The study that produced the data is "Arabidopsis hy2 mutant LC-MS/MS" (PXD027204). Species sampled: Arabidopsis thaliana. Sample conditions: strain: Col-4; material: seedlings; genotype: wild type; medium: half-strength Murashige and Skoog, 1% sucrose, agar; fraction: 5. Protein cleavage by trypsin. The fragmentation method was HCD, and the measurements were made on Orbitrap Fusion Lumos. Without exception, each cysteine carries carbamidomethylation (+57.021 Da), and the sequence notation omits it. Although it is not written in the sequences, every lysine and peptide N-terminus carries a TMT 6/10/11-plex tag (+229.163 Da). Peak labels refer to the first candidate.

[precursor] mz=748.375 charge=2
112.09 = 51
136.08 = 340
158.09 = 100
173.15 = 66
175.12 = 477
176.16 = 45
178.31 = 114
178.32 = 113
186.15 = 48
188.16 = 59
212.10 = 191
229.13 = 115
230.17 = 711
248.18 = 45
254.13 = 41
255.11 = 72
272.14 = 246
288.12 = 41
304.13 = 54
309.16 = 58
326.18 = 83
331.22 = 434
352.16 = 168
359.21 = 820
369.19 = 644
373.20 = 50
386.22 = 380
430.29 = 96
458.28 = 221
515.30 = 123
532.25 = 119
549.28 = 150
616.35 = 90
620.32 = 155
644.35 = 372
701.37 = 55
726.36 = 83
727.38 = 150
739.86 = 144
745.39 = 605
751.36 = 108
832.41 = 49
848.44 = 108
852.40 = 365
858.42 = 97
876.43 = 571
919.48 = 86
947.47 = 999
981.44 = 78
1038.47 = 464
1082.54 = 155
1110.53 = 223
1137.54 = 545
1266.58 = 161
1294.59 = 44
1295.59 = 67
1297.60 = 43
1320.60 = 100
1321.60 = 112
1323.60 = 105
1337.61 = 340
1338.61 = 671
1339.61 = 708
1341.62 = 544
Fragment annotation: 175.12 y1, 386.22 y3, 549.28 y4, 620.32 y5, 751.36 y6, 852.40 y7, 981.44 y8, 1038.47 y9, 1137.54 y10, 359.21 b1, 458.28 b2, 515.30 b3, 644.35 b4, 745.39 b5, 876.43 b6, 947.47 b7, 1110.53 b8, 158.09 y1-NH3, 272.14 y2-NH3, 369.19 y3-NH3, 532.25 y4-NH3, 727.38 b5-H2O, 858.42 b6-H2O, 331.22 a1, 430.29 a2, 616.35 a4, 848.44 a6, 919.48 a7, 1082.54 a8, 739.86 prec-NH3++, 212.10 int PN, 288.12 int GET, 304.13 int TMA, 112.09 imm R-NH3, 136.08 imm Y, 230.17 cleaved tag
First choice: EVGETMAYPNR 0.99
Formula: C61[13C]4H103N16[15N]O21S | Calculated mass: 1494.7340 Da | Species: Arabidopsis thaliana | Measured neutral mass: 1494.735 Da